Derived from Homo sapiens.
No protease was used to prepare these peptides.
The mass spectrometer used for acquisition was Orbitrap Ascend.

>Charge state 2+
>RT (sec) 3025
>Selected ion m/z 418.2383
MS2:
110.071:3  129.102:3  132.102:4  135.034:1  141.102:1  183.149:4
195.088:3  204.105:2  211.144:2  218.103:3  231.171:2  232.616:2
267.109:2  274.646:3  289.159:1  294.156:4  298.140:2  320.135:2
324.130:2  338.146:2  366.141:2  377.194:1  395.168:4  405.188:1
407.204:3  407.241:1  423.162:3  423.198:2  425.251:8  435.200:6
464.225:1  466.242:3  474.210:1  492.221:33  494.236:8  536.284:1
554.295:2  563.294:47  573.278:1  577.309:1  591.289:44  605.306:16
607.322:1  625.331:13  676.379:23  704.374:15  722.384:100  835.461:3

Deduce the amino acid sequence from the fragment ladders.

Precursor (2+) at m/z 418.2383: neutral mass 834.462 Da.

Beginning at water plus a proton (19.018), read the y ions from the C-terminus:
y1 132.102: +113.084 = L/I
y2 231.171: +99.069 = V
y4 425.251: +194.080 = possibly G + H
y5 554.295: +129.044 = E
y6 625.331: +71.036 = A
y7 722.384: +97.053 = P
From the final y ion to the full peptide (MH+): 113.09 = L/I

b series | from N-terminus | start H+ (1.007):
b2 211.144: +210.137 = possibly L/I + P
b? 605.306: +394.162 = a gap that this step does not resolve
b? 704.374: +99.068 = V
From: last b ion; to: whole peptide (MH+ - H2O); difference: 113.08 = L/I

So far the sequence reads LPAE[gap 194.080]VL, with masses in place of the unread parts. L is written for L/I.

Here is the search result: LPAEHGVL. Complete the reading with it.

HG accounts for the 194.080 gap (calc. 194.080).
The whole peptide comes to 834.460 Da, against 834.462 measured.

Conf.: 99%
Peak annotations: y1 (132.10) | y2 (231.17) | y4 (425.25) | y5 (554.30) | y6 (625.33) | y7 (722.38) | b2 (211.14) | b5++ (274.65) | b6 (605.31) | b7 (704.37) | y4-H2O (407.24) | y5-H2O (536.28) | y6-H2O (607.32) | a2 (183.15) | a6 (577.31) | a7 (676.38) | internal HG (195.09) | internal EH (267.11) | internal HGV (294.16) | internal PAE (298.14) | internal AEH-H2O (320.14) | internal EHG (324.13) | internal AEH (338.15) | internal AEHG (395.17) | internal EHGV (423.20) | internal PAEH (435.20) | internal PAEHG (492.22) | internal PAEHGV (591.29) | H immonium (110.07)